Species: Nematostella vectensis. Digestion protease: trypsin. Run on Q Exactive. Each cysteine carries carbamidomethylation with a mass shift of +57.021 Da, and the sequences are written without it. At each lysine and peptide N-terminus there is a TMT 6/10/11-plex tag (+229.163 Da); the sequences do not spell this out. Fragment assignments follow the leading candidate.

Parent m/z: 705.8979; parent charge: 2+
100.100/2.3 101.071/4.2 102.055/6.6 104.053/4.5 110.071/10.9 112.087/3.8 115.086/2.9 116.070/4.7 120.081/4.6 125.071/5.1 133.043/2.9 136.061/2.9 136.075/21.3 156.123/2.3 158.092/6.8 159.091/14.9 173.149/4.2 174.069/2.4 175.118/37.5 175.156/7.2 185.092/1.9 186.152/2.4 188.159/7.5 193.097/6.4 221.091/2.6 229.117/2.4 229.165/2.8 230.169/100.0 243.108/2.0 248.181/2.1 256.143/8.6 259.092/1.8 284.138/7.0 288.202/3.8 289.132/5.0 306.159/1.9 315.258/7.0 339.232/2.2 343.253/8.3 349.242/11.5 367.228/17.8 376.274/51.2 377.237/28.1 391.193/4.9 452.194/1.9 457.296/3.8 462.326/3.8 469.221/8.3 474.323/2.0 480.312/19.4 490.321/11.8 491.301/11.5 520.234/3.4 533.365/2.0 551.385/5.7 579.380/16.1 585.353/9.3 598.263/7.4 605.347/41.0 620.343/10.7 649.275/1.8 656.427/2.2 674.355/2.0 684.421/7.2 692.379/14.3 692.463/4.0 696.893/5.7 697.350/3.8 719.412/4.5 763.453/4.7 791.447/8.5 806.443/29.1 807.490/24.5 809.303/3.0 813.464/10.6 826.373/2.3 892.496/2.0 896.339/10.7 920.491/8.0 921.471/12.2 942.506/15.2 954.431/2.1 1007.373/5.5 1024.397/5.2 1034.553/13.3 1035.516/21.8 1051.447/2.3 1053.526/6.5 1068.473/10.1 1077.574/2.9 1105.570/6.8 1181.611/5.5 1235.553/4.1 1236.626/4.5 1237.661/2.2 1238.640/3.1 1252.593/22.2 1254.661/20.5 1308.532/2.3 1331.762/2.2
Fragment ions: 102.055 -> immonium E, 120.081 -> immonium F, 230.169 -> intact tag, 349.242 -> a1, 376.274 -> y1, 377.237 -> b1, 462.326 -> a2, 490.321 -> b2, 491.301 -> y2, 605.347 -> b3, 620.343 -> y3, 692.379 -> b4, 696.893 -> parent-H2O++, 719.412 -> y4, 763.453 -> a5, 791.447 -> b5, 806.443 -> y5, 892.496 -> a6, 920.491 -> b6, 921.471 -> y6, 1034.553 -> y7, 1035.516 -> b7
Call: FLDSVEDK
Estimated probability: 0.99
Modified residues: only the fixed ones | Formula: C58[13C]8H105N11[15N]2O20 | Precursor error: +0.3 ppm | Cleavages seen: 7 of 7 | Protein: Uncharacterized protein (NEMVEDRAFT_v1g248888, A8DV89) | Protein positions: 127-134 | Protein's organism: Nematostella vectensis | Observed mass: 1409.781 Da | Order not fixed by the main ion series: none